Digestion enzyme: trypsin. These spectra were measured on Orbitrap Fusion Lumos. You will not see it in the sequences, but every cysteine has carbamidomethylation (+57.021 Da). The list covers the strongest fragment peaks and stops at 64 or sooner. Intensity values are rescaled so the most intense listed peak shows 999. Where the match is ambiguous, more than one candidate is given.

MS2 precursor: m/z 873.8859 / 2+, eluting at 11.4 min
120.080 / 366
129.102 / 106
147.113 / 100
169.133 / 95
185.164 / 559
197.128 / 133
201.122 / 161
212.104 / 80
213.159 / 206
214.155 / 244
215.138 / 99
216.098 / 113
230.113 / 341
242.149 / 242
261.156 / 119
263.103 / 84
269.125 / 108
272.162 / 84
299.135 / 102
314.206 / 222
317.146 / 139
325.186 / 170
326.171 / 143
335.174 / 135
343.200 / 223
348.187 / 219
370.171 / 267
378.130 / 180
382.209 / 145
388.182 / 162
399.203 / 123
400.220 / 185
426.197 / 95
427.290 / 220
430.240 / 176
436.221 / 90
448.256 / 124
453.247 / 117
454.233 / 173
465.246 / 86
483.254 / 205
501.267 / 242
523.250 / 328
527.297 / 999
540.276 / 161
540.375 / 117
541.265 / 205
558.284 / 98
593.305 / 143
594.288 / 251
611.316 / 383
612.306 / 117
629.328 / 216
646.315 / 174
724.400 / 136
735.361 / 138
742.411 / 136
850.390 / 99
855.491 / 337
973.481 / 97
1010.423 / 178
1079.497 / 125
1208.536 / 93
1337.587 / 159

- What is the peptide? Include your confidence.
  LVFDDFCDSSNVSNK (0.99)

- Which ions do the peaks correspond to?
  120.080 immonium F, 129.102 y1-H2O, 147.113 y1, 185.164 a2, 213.159 b2, 261.156 y2, 348.187 y3, 735.361 y7, 850.390 y8, 1010.423 y9

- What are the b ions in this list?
  b2.

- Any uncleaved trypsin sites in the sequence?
  Zero.

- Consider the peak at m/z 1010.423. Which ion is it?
  The annotation at m/z 1010.423 is y9, which stands for the last 9 residues (CDSSNVSNK), charge 1+.

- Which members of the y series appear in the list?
  y1, y2, y3, y7, y8 and y9.